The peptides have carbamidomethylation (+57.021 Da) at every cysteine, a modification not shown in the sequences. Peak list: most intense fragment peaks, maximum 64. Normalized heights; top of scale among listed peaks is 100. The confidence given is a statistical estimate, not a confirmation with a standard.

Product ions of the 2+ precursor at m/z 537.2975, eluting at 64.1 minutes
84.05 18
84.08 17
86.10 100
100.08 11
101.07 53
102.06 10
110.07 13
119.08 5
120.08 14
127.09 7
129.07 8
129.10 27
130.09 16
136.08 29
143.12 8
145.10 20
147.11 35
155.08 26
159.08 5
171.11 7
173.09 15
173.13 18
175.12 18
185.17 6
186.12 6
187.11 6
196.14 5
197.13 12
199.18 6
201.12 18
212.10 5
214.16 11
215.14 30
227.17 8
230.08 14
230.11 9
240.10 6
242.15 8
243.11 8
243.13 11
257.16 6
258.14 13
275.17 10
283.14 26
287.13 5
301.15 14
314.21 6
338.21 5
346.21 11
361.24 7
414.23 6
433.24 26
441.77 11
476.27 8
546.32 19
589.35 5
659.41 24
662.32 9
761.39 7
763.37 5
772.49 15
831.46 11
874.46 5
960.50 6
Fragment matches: y1 147.11 | y3 361.24 | y4 476.27 | y5 589.35 | y7 831.46 | y8 960.50 | b2 243.13 | y1-H2O 129.10 | y1-NH3 130.09 | a2 215.14 | immonium E-H2O 84.05 | immonium K-NH3 84.08 | immonium L/I 86.10 | immonium Q 101.07 | immonium E 102.06
Peptide: LENQLDTLK, probability 99%
Mods: none
Mass error: +3.7 ppm
Explained intensity: 39%
Bond coverage: 6 of 8
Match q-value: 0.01
Protein match: PHD-type domain-containing protein (CELE_F53H1.4, O45075)
Protein positions: 719-727
Protein's organism: Caenorhabditis elegans

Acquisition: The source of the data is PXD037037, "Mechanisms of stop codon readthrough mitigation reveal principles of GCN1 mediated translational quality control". The study covers Caenorhabditis elegans and Homo sapiens. The peptides result from digestion with trypsin. The peptide ions were fragmented by HCD; the mass spectrometer was Q Exactive HF.